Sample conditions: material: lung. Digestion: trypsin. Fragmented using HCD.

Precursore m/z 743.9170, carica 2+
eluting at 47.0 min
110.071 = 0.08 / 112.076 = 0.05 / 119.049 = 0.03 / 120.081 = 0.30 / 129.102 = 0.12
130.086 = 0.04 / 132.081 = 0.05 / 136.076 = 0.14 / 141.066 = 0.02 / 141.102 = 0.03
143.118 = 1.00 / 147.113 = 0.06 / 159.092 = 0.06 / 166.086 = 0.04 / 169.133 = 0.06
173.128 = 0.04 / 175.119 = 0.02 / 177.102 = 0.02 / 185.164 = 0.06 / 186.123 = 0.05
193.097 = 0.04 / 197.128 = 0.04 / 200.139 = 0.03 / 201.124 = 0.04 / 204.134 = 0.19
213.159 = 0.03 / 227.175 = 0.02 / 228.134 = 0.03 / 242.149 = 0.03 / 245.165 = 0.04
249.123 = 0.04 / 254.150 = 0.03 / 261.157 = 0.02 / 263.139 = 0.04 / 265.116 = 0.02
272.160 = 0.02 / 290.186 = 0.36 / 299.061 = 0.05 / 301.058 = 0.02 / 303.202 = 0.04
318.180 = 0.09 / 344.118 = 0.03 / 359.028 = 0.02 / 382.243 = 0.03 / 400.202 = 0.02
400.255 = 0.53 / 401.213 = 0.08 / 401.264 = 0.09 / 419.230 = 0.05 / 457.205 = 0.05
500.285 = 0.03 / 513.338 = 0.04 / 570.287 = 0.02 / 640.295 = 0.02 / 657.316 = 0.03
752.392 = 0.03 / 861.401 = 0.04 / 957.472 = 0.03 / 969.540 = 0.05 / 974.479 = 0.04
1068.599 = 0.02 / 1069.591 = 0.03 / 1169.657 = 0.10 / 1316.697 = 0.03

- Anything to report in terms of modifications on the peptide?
  Yes (carbamidomethylation on the N-terminus).

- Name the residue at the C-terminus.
  Lysine, K.

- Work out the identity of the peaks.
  {"120.081": "imm. F", "129.102": "y1-H2O", "130.086": "y1-NH3", "143.118": "a1", "147.113": "y1", "169.133": "PV-CO internal", "173.128": "TV-CO internal", "186.123": "y2-H2O", "197.128": "PV internal", "200.139": "NL-CO internal", "201.124": "TV internal", "204.134": "y2", "227.175": "LL internal", "228.134": "NL internal", "249.123": "FT internal", "254.150": "PVG internal", "290.186": "a2", "303.202": "y3", "318.180": "b2", "344.118": "DNN internal", "382.243": "y4-H2O", "400.255": "y4", "401.213": "b3-H2O", "419.230": "b3", "457.205": "DNNL internal", "500.285": "b4-H2O", "513.338": "y5", "861.401": "b7", "957.472": "b8-NH3", "969.540": "y9", "974.479": "b8", "1068.599": "y10", "1169.657": "y11", "1316.697": "y12"}

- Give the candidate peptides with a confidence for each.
  [Carbamidomethyl]-IFTVDNNLLPVGK (fairly high)

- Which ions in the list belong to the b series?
  b2, b3, b7 and b8.

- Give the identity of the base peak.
  It is a1 at m/z 143.118: the first residue (I), charge 1+, minus CO.